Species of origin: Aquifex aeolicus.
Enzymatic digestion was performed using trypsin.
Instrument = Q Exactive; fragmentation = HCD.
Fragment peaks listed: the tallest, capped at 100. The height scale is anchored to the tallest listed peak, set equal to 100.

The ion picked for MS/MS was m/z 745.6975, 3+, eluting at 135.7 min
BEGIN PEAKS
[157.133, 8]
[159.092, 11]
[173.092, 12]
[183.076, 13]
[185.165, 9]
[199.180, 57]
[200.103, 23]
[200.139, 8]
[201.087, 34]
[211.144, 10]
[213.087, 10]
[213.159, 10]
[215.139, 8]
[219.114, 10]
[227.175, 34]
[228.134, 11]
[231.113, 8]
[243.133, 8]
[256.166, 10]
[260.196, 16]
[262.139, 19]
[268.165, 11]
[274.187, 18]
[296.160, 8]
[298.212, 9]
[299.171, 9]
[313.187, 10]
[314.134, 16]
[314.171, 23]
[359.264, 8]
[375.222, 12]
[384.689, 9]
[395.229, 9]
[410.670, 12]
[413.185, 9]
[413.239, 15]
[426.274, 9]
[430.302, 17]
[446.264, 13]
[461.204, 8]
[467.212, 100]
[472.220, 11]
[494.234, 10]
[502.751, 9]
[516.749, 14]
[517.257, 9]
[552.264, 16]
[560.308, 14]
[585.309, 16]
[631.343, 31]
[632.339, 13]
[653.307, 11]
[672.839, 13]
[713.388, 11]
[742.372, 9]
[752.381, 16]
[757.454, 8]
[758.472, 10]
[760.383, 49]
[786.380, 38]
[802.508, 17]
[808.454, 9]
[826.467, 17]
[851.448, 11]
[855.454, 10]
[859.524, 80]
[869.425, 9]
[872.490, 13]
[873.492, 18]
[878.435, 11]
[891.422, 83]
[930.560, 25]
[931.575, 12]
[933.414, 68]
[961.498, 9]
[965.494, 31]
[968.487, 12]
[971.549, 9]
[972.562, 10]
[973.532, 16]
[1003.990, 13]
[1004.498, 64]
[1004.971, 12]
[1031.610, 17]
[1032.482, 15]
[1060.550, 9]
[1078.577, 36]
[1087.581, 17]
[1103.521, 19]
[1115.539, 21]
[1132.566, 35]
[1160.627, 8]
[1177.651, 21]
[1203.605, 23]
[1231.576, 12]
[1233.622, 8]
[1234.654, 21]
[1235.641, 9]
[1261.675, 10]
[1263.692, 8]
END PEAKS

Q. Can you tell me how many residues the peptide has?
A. Peptide length = 21 residues.

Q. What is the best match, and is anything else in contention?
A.
#1 IPGGM[Oxidation]ISNM[Oxidation]VAQLMEANALDK, probability 98%

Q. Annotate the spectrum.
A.
- 262.139: y2+
- 375.222: y3+
- 446.264: y4+
- 560.308: y5+
- 631.343: y6+
- 760.383: y7+
- 891.422: y8+
- 1004.498: y9+
- 502.751: y9++
- 1132.566: y10+
- 1203.605: y11+
- 211.144: b2+
- 268.165: b3+
- 472.220: b5+
- 585.309: b6+
- 786.380: b8+
- 933.414: b9+
- 1032.482: b10+
- 1103.521: b11+
- 1231.576: b12+
- 742.372: y7-H2O+
- 1115.539: y10-NH3+
- 968.487: b10-CH4SO+
- 299.171: VAQ internal
- 313.187: AQL internal
Another precursor seems to contribute: LLAQTEGIFTETAGGTTIAVLK, charge 3, m/z 745.41; its peaks: b2+ 227.175, y2+ 260.196, b3+ 298.212, y3+ 359.264, b4+ 426.274, y4+ 430.302, b8+ 826.467, y9+ 859.524, y10+ 930.560, b9+ 973.532, y11+ 1031.610